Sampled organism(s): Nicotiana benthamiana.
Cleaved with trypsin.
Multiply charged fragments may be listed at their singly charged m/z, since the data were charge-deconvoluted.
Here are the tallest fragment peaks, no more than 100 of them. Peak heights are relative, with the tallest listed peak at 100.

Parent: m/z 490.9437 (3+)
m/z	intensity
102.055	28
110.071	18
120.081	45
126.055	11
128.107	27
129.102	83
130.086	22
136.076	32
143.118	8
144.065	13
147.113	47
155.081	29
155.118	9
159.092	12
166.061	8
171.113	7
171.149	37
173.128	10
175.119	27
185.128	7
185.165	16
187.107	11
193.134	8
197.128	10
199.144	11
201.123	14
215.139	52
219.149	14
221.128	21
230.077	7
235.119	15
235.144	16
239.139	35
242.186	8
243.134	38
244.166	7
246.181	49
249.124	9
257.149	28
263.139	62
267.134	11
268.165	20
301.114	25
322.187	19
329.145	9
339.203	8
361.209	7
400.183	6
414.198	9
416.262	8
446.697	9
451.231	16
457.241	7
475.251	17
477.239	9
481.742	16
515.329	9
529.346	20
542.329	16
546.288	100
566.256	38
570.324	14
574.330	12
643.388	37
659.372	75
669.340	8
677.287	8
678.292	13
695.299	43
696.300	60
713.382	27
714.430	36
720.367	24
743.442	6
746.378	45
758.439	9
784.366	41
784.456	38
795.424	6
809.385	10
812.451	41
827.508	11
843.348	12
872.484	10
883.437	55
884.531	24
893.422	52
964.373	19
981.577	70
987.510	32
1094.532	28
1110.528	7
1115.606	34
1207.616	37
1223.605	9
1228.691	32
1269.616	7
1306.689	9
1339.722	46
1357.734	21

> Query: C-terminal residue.
The residue is lysine (K).

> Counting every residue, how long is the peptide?
13 residues.

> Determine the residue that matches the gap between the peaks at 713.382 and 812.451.
Difference 99.069, in line with valine (V) (residue mass 99.068).

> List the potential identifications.
1. IELKDNVIANDVK | very high, 99%

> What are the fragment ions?
imm. E at 102.055; y1-H2O at 129.102; y1-NH3 at 130.086; y1 at 147.113; a2 at 215.139; b2 at 243.134; y2 at 246.181; internal AND at 301.114; internal DNV at 329.145; y3 at 361.209; internal ANDV at 400.183; internal IAND at 414.198; y4-H2O at 457.241; y4 at 475.251; y5 at 546.288; y6 at 659.372; b6 at 713.382; y7 at 758.439; a7 at 784.456; b7-NH3 at 795.424; b7 at 812.451; y8 at 872.484; y9 at 987.510; y10 at 1115.606; y11 at 1228.691; b12-H2O at 1306.689; y12-H2O at 1339.722; y12 at 1357.734

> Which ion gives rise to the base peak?
Ion y5 is the peak at m/z 546.288: the last 5 residues (ANDVK), charge 1+.